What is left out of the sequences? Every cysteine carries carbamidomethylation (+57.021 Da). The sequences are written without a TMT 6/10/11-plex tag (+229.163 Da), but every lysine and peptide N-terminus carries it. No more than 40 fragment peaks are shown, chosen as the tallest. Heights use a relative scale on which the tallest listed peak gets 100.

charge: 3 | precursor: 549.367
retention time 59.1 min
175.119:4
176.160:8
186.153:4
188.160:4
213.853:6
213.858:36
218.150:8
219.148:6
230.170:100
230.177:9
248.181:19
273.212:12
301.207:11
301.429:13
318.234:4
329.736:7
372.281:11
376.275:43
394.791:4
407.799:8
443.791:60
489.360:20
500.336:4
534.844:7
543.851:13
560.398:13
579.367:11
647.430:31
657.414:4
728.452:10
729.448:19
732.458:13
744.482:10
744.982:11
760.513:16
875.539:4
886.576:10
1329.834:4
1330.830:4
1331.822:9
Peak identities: intact tag 230.170 | a_1 273.212 | b_1 301.207 | b_2^2 329.736 | y_1 376.275 | b_4^2 443.791 | y_2 489.360 | b_5^2 500.336 | b_6-H2O^2 534.844 | b_6^2 543.851 | y_3 560.398 | b_7^2 579.367 | y_4 647.430 | y_5 760.513 | y_6 875.539 | b_4 886.576
Shortlist: {"AKLDISAIK": "99%"}
Elemental formula: C67[13C]12H139N14[15N]3O19 | Explained intensity: 62% | Protein: Inactive phospholipase C-like protein 1 (Plcl1, Q3USB7) | Species: Mus musculus | Order taken from the database: none

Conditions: Sampled organism(s): Mus musculus. Conditions of this sample: run type: fraction series; material: hippocampus; time: 12 months of age; extract: RIPA-insoluble fraction (8 M urea, 2% SDS); tmt mix: wild type and N40K transgenic; fraction: 32. Proteolytic enzyme: trypsin. Acquired on Q Exactive HF with HCD.